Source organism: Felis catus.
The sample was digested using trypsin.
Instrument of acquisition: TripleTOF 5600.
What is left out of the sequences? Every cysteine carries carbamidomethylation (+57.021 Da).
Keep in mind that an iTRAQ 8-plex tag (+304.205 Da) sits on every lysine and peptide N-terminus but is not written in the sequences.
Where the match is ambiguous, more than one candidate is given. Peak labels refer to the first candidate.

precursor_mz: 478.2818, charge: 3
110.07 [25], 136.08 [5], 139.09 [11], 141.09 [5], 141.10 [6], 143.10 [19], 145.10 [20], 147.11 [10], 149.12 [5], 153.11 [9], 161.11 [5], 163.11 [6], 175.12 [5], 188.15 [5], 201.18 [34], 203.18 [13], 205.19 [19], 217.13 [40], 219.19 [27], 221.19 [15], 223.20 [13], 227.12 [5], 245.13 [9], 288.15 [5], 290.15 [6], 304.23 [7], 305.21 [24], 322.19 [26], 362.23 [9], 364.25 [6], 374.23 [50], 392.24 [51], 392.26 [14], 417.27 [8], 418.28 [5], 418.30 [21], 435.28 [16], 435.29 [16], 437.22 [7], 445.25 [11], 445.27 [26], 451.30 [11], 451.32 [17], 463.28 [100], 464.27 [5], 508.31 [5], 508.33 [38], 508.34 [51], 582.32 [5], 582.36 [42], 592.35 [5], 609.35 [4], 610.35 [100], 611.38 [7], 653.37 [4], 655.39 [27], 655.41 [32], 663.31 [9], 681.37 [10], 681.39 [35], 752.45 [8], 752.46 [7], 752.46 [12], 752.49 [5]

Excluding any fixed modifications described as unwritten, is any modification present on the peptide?
No, none to report.

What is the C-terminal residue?
Lysine, symbol K.

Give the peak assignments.
463.28 b2, 610.35 b3, 508.34 y2, 392.24 b1, 582.36 a3, 217.13 PF-CO internal, 681.39 b4, 655.41 y3, 445.27 b2-H2O, 451.32 y1, 435.29 a2, 245.13 PF internal, 752.46 y4, 364.25 a1, 290.15 AFA internal, 592.35 b3-H2O

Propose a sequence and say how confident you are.
SAFAPFGK
Chance of being right: 99%

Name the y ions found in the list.
y1, y2, y3 and y4.

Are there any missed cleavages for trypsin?
No site was missed.

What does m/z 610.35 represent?
m/z: 610.35 | Ion: b3 | Description: the first 3 residues (SAF), charge 1+